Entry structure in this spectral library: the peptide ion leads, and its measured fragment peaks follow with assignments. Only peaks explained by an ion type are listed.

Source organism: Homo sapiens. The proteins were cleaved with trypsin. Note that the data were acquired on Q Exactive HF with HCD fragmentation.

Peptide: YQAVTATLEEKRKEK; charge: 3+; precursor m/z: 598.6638
129.103	18	y1-18
136.076	89	Y immonium
275.102	13	b2-17
292.129	32	b2
363.165	11	b3
580.833	6	y9(2+)
616.359	13	y10(2+)
666.880	33	y11(2+)
716.410	23	y12(2+)
742.928	12	y13-18(2+)
743.423	17	y13-17(2+)
751.932	100	y13(2+)
807.448	25	y14-17(2+)
815.957	6	y14(2+)
946.538	9	y7
1059.604	7	y8
1160.643	7	y9
1332.728	6	y11
Est. probability: 99%

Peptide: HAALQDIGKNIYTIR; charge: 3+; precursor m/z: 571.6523
175.119	50	y1
181.109	41	a2
186.123	42	y3-18(2+)
200.140	89	internal NI-28
209.103	100	b2
228.135	40	internal NI
262.128	26	b3-18
393.223	19	b4
516.273	21	b10-17(2+)
521.283	21	b5
539.323	32	y9(2+)
552.312	68	y4
636.316	74	b6
665.398	27	y5
779.444	92	y6
788.434	38	y14(2+)
806.414	38	b8
964.551	70	y8
Est. probability: 99%

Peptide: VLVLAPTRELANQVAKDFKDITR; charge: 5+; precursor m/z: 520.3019
185.165	100	a2
213.160	55	b2
312.227	6	b3
389.253	10	y3
390.223	12	y6(2+)
504.274	14	y4
511.789	6	y8(2+)
547.303	13	y9(2+)
596.835	8	y10(2+)
597.336	8	internal PTREL
701.384	54	y18(3+)
725.064	64	y19(3+)
762.758	34	y20(3+)
779.439	11	y6
894.468	15	y7
1022.557	8	y8
1093.600	13	y9
Est. probability: 99%

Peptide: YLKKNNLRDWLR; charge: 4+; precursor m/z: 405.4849
136.076	100	Y immonium
175.119	10	y1
249.160	12	a2
373.208	5	y5(2+)
401.226	5	p-17(4+)
429.748	8	y6(2+)
448.260	22	y10(3+)
474.283	7	y3
485.956	23	y11(3+)
486.770	9	y7(2+)
543.796	17	y8(2+)
599.328	10	y9-17(2+)
607.842	62	y9(2+)
671.886	10	y10(2+)
Est. probability: 99%

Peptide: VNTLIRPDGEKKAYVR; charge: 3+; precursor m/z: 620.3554
175.120	27	y1
186.125	10	a2
197.094	11	b2-17
214.119	34	b2
315.166	9	b3
382.744	10	y6(2+)
437.252	13	y3
475.773	22	y8(2+)
508.288	33	y4
587.330	23	y15(3+)
614.353	12	p-18(3+)
614.684	23	p-17(3+)
636.380	28	y5
659.863	12	y11(2+)
716.405	34	y12(2+)
772.944	28	y13(2+)
823.470	100	y14(2+)
871.498	12	y15-18(2+)
871.990	23	y15-17(2+)
880.495	85	y15(2+)
909.520	17	b8
Est. probability: 99%

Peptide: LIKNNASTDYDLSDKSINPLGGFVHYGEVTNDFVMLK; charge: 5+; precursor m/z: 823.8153
391.236	21	y3
394.122	10	internal DYD
479.250	13	b9(2+)
618.300	15	b11(2+)
637.371	20	y5
654.390	12	b6
708.362	21	y19(3+)
776.868	23	y13(2+)
866.431	15	y7
874.426	14	b16-18(2+)
883.434	12	b16(2+)
923.135	10	y25(3+)
928.449	14	y16(2+)
930.962	10	b17-18(2+)
939.967	10	b17(2+)
940.490	10	b9-17
956.966	100	y17(2+)
967.488	16	y8
988.483	17	b18-17(2+)
996.996	45	b18(2+)
999.167	14	y27(3+)
1013.496	15	y18(2+)
1053.511	12	y28(3+)
1062.032	45	y19(2+)
1066.552	10	y9
1235.581	17	b11
1252.614	36	y11
1415.684	24	y12
1552.730	12	y13
Est. probability: 99%